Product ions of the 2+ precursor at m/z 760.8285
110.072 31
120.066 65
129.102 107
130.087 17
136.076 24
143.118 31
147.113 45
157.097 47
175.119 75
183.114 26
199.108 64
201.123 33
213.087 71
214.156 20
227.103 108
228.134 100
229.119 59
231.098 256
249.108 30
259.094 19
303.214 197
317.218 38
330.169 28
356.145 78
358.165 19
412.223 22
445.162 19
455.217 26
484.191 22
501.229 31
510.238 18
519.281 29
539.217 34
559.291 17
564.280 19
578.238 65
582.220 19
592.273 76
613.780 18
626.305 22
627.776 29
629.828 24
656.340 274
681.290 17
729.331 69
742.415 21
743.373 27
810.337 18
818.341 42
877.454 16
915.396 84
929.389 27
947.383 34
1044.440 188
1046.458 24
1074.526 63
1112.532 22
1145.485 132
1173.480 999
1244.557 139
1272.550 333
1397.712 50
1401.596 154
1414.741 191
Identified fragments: 1173.480 (b10), 1272.550 (b11), 231.098 (y2-H2O), 1044.440 (b9), 1401.596 (b12), 1244.557 (a11), 1145.485 (a10), 227.103 (b2), 915.396 (b8), 356.145 (b3), 592.273 (b5), 729.331 (b6), 578.238 (b10-H2O^2), 120.066 (y1), 199.108 (a2), 229.119 (internal EV), 201.123 (internal EV-CO), 110.072 (Imm-H), 249.108 (y2), 627.776 (b11-H2O^2), 330.169 (y3-H2O), 929.389 (y8), 455.217 (b4), 259.094 (internal EE), 564.280 (a5)
Call: PEEVHHGEEEVET, probability 0.99
PTMs: none; Elemental formula: C63H93N17O27; Precursor mass error: -0.2 ppm; Share of listed intensity explained: 62%; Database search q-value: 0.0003; Specificity: one end was not made by the enzyme

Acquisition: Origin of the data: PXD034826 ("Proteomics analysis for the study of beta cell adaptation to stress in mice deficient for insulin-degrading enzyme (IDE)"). This one is from Mus musculus. Sample details: strain: NOD; material: pancreatic islets. Digestion: trypsin. The experiment used timsTOF as its mass spectrometer. The peak lists were processed by MaxQuant, which moves fragments of known charge to their 1+ m/z.